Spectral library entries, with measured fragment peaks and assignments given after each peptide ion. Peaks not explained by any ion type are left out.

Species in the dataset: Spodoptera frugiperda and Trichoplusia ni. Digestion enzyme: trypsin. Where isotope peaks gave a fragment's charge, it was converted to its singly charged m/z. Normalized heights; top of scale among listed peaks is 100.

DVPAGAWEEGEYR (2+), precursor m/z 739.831
136.076 4 imm Y
141.102 19 int(PA-CO)
159.092 3 imm W
169.097 22 int(PA)
175.119 4 y1
187.108 24 a2
215.103 4 b2
226.119 16 int(PAG)
297.156 18 int(PAGA)
312.155 1 b3
338.182 12 y2
483.237 8 int(PAGAW)
524.247 12 y4
653.289 20 y5
782.333 30 y6
968.412 64 y7
1039.444 22 y8
1078.457 1 y9-H2O
1096.470 92 y9
1167.508 60 y10
1246.548 2 y11-H2O
1264.560 100 y11
ID confidence: firm

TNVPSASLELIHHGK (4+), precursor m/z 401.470
129.102 23 y1-H2O
130.086 12 y1-NH3
147.113 19 y1
173.129 71 int(SL-CO)
186.124 17 y2-H2O
187.107 21 y2-NH3
195.088 8 int(HG)
197.129 5 int(VP)
198.087 4 b2-H2O
199.071 5 b2-NH3
201.123 23 int(SL)
204.135 18 y2
215.139 25 int(LE-CO)
216.098 100 b2
239.630 8 y4(2+)
243.135 19 int(LE)
275.125 23 int(HH)
315.167 59 b3
330.166 13 int(SLE)
341.193 64 y3
352.716 10 y6(2+)
460.245 7 y4-H2O
473.779 8 y8(2+)
478.257 44 y4
481.242 12 b5-H2O
552.277 4 b6-H2O
591.335 42 y5
815.455 47 y7-H2O
833.463 65 y7
1033.578 19 y9
ID confidence: firm

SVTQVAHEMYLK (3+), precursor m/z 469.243
129.102 14 y1-H2O
130.087 10 y1-NH3
136.076 18 imm Y
147.113 20 y1
159.113 100 a2
187.107 16 b2
212.104 2 int(TQ-H2O)
230.114 29 int(TQ)
260.198 8 y2
329.184 3 int(VTQ)
338.145 2 int(AHE)
410.708 3 y6(2+)
423.264 2 y3
437.218 2 y7-H2O(2+)
554.304 6 y4
561.213 3 int(HEMY)
610.307 14 y10(2+)
683.349 8 y5
820.402 12 y6
891.441 21 y7
990.512 43 y8
1101.553 14 y9-NH3
ID confidence: firm